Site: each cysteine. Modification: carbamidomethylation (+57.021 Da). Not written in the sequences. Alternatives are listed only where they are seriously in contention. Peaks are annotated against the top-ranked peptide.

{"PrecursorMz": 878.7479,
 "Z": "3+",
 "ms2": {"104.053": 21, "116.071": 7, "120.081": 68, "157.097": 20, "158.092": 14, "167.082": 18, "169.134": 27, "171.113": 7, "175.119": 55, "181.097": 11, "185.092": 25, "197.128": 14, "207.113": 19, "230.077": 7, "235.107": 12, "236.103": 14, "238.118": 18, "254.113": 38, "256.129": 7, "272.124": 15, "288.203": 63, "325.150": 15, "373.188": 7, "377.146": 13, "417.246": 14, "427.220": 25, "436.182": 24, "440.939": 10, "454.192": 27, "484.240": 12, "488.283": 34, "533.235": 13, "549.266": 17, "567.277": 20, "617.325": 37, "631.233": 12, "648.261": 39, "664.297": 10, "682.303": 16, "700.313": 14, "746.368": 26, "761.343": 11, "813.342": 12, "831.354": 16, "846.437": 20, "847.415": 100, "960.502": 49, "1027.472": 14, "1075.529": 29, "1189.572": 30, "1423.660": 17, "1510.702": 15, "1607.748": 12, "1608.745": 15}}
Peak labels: {"imm(M)": 104.053, "imm(F)": 120.081, "internal-PS-CO": 157.097, "y1-NH3": 158.092, "internal-PS-H2O": 167.082, "internal-PV-CO": 169.134, "y1": 175.119, "internal-PS": 185.092, "internal-PV": 197.128, "internal-SF-CO": 207.113, "internal-ND": 230.077, "internal-SF": 235.107, "internal-GPT-H2O": 238.118, "internal-PSS-H2O": 254.113, "internal-GPT": 256.129, "internal-PSS": 272.124, "y2": 288.203, "internal-FND": 377.146, "y3": 417.246, "internal-PTLD": 427.220, "internal-SSFN": 436.182, "b5-H2O": 454.192, "y4": 488.283, "internal-PSSFN": 533.235, "b6-H2O": 567.277, "y5": 617.325, "internal-PSSFND": 648.261, "b7-H2O": 682.303, "b7": 700.313, "y6": 746.368, "b8-H2O": 813.342, "b8": 831.354, "y7": 847.415, "y8": 960.502, "b10": 1027.472, "y9": 1075.529, "y10": 1189.572, "y12": 1423.660, "y13": 1510.702, "y14": 1607.748, "y14 M+1": 1608.745}
Best hit: ESGPTLDMPVPSSFNDITQ[Deamidated]EAELR, 99%
Theoretical neutral mass: 2633.2167 Da; Mass error: +2.0 ppm; Backbone bonds with an ion: 15 of 23; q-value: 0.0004; Precursor neutral mass: 2633.222 Da

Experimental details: The sample material stems from Rattus norvegicus. The sample: method: nanoLC-MS/MS, data-dependent acquisition, label-free. The digest was prepared with trypsin.